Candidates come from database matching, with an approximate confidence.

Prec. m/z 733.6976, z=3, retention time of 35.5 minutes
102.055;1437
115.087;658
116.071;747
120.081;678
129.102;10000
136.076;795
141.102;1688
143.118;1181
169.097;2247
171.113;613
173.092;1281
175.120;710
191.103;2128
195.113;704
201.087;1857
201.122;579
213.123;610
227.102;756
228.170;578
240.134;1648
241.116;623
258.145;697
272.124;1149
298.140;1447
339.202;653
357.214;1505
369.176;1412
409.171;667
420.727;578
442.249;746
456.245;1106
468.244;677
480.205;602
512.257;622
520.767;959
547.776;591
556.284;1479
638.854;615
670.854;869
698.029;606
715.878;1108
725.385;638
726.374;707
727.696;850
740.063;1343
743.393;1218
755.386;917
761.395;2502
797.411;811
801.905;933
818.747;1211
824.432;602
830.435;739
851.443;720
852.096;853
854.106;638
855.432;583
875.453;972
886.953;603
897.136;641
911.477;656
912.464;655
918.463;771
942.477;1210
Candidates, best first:
1. EPAEAVGDWRKNIEDKADR, probable
PTMs: none
Error: -0.3 ppm
Explained intensity: 16%
From protein: Troponin I (B9VJM2)
Observed mass: 2198.071 Da
Annotated peaks: 102.055 -> a1, 175.120 -> y1, 227.102 -> b2, 298.140 -> b3, 409.171 -> b4-H2O, 480.205 -> b5-H2O, 715.878 -> y11^2+, 727.696 -> parent-H2O^3+, 801.905 -> y13^2+, 851.443 -> y14^2+, 886.953 -> y15^2+, 942.477 -> y8-H2O

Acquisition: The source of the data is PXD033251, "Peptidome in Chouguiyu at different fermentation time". Source organism: Siniperca chuatsi. Recorded for this sample: material: fermented fish (Chouguiyu); treatment: spontaneous fermentation; time: 8 days fermentation; extract: peptide extract (0.01 M HCl, ethanol deproteinised). The workflow contained no protease digestion step. Acquisition: HCD on Q Exactive HF.